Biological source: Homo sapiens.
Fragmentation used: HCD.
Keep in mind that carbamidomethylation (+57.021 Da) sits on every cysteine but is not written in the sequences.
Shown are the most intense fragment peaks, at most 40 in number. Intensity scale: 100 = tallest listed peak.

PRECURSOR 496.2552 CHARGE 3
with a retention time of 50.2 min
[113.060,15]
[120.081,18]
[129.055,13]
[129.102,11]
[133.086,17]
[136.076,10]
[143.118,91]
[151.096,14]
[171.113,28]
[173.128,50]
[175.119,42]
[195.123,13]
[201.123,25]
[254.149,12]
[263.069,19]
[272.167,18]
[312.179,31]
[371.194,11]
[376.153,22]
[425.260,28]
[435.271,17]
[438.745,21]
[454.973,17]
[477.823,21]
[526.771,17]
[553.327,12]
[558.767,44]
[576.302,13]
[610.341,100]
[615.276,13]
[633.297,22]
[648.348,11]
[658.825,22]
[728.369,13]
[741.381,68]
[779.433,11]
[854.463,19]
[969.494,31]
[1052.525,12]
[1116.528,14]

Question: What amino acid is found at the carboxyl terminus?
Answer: Arginine, i.e. R.

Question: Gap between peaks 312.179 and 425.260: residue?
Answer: For a gap of 113.081, the match is leucine or isoleucine (L/I), with residue mass 113.084.

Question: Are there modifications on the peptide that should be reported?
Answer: Yes, oxidation on M5.

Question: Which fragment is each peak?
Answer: {"175.119": "y1+", "312.179": "y2+", "425.260": "y3+", "610.341": "y5+", "741.381": "y6+", "371.194": "y6++", "854.463": "y7+", "969.494": "y8+", "1116.528": "y9+", "558.767": "y9++", "658.825": "y11++", "171.113": "b2+", "633.297": "b6+", "1052.525": "y9-CH4SO+", "526.771": "y9-CH4SO++", "254.149": "b3-H2O+", "615.276": "b6-H2O+", "728.369": "b7-H2O+", "143.118": "a2+", "173.128": "int TV-CO", "201.123": "int TV", "263.069": "int M[Oxidation]D", "376.153": "int M[Oxidation]DL"}

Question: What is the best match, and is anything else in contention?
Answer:
  GLTVM[Oxidation]DLMGQLHR, 0.99

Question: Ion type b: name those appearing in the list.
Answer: b2 and b6.

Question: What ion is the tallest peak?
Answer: That peak, m/z 610.341, is y5+: the last 5 residues (GQLHR), charge 1+.

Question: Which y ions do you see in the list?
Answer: y1, y2, y3, y5, y6, y7, y8, y9 and y11.